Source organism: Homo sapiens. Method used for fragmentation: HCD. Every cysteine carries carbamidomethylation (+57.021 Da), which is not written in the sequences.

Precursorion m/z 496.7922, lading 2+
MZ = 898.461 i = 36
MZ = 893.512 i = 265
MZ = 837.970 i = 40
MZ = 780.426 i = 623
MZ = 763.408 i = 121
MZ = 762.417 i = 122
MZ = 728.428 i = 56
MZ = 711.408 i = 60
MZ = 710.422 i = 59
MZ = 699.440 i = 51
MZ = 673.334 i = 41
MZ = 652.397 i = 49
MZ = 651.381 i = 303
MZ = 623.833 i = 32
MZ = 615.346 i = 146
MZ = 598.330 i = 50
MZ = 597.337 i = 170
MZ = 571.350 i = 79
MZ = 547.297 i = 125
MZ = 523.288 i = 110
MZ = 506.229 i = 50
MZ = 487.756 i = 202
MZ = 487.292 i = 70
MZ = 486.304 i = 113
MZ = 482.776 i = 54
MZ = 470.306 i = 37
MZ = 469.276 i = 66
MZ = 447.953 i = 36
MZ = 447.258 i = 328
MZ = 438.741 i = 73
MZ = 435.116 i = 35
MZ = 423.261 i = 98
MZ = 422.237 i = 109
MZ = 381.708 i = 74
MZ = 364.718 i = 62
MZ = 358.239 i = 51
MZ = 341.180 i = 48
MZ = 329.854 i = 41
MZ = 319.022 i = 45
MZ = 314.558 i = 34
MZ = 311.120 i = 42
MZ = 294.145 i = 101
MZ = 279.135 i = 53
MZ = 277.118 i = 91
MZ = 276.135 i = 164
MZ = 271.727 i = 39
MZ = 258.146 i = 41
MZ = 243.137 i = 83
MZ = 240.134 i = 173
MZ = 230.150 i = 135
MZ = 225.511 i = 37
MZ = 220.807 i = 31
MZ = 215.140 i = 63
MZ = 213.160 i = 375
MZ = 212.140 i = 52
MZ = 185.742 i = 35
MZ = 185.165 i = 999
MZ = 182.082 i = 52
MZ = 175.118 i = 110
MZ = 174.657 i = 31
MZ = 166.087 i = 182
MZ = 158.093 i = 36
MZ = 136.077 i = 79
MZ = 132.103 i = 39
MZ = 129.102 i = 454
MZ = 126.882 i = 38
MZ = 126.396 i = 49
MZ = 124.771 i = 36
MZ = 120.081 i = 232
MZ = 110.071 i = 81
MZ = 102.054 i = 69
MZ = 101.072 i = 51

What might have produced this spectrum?
VLEKTKQF (prob. 0.99)

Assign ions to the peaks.
imm. Q	101.072
imm. E	102.054
imm. F	120.081
y1	166.087
a2	185.165
int(KT-H2O)	212.140
b2	213.160
int(KT)	230.150
int(EK-H2O)	240.134
int(EK)	258.146
y2-H2O	276.135
y2-NH3	277.118
y2	294.145
y6-H2O^2+	381.708
y3	422.237
y7-NH3^2+	438.741
y7^2+	447.258
int(KTKQ)	486.304
int(EKTK)	487.292
y4	523.288
b5	571.350
y5	651.381
b6	699.440
y6-H2O	762.417
y6	780.426
y7	893.512

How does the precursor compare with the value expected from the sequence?
Against the calculated m/z of 496.7924, the error is -0.4 ppm.

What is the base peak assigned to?
m/z 185.165 corresponds to a2, i.e. the first 2 residues (VL), charge 1+, minus CO.